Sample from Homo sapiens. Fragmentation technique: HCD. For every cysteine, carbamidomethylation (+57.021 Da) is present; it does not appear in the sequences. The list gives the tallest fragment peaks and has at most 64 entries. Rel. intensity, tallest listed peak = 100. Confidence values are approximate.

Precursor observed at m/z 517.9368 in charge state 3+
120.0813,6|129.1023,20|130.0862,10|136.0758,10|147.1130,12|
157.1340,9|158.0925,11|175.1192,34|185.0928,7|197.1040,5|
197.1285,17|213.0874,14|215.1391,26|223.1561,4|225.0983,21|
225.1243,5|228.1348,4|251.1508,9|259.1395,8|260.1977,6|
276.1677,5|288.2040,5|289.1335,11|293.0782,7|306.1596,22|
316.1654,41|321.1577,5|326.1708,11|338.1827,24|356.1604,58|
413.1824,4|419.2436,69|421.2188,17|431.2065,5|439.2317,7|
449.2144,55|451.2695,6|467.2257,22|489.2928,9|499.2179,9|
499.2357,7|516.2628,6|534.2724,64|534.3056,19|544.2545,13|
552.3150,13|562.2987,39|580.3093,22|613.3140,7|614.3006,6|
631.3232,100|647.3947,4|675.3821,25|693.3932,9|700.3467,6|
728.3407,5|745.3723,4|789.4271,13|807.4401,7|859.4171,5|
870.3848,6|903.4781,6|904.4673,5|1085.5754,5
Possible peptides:
1) EISHLLNNPDIMR - 99%
Molecular formula: C66H110N20O21S
Calculated monoisotopic mass: 1550.7875 Da
Precursor error: +0.7 ppm
Species: Homo sapiens
Measured neutral mass: 1550.789 Da
Order not fixed by the main ion series: E1-H4
Fragment annotation:
631.3232 y5
419.2436 y3
534.2724 y4
449.2144 b4-H2O
316.1654 y5²⁺
562.2987 b5-H2O
175.1192 y1
215.1391 a2
675.3821 b6-H2O
338.1827 internal ISH
580.3093 b5
306.1596 y2
467.2257 b4
225.0983 internal SH
213.0874 internal PD
789.4271 b7-H2O
552.3150 a5
289.1335 y2-NH3
158.0925 y1-NH3
326.1708 internal PDI
693.3932 b6
251.1508 internal HL
439.2317 a4
185.0928 internal PD-CO
807.4401 b7
613.3140 y5-H2O
614.3006 y5-NH3
516.2628 y4-H2O
451.2695 internal ISHL
225.1243 b2-H2O
728.3407 y6-NH3
197.1040 internal SH-CO
1085.5754 y9
859.4171 y7
223.1561 internal HL-CO
745.3723 y6
228.1348 internal LN